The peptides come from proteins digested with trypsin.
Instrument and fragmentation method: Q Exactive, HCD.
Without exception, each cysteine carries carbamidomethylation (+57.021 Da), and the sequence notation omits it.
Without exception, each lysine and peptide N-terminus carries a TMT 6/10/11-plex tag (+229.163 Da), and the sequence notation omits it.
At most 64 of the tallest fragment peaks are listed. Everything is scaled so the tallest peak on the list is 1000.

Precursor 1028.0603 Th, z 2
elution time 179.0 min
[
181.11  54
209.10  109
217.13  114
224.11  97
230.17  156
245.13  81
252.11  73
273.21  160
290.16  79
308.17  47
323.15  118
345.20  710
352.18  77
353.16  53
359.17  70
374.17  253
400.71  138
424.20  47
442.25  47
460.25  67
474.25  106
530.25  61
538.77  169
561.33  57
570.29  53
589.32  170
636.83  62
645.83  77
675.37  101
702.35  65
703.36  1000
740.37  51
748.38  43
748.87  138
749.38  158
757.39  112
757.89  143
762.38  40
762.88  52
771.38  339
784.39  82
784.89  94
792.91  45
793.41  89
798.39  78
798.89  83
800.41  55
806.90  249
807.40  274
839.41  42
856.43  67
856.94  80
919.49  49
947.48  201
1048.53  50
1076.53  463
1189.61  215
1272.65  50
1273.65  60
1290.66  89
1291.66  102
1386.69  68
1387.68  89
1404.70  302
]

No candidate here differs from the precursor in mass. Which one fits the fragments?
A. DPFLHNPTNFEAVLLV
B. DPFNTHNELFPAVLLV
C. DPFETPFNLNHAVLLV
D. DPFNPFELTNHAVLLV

It is D, DPFNPFELTNHAVLLV. Matched fragment ions of the b and y series: 6 for A, 7 for B, 8 for C and 13 for D.

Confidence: 99%
Marked peaks:
  181.11 internal HA-CO
  209.10 internal HA
  217.13 internal PF-CO
  224.11 internal NH-CO
  230.17 intact tag
  245.13 internal PF
  252.11 internal NH
  308.17 internal HAV
  323.15 internal NHA
  345.20 b1
  353.16 internal TNH
  359.17 internal PFN
  374.17 internal PFE
  424.20 internal TNHA
  442.25 b2
  561.33 a3
  589.32 b3
  675.37 a4
  702.35 internal PFELTN
  703.36 b4
  762.38 b11-H2O^2
  762.88 b11-NH3^2
  771.38 b11^2
  798.39 b12-NH3^2
  798.89 b12-NH3^2 13C
  800.41 b5
  806.90 b12^2
  807.40 b12^2 13C
  856.43 b13^2
  856.94 b13^2 13C
  919.49 a6
  947.48 b6
  1048.53 a7
  1076.53 b7
  1189.61 b8
  1272.65 b9-H2O
  1273.65 b9-H2O 13C
  1290.66 b9
  1291.66 b9 13C
  1386.69 b10-H2O
  1387.68 b10-NH3
  1404.70 b10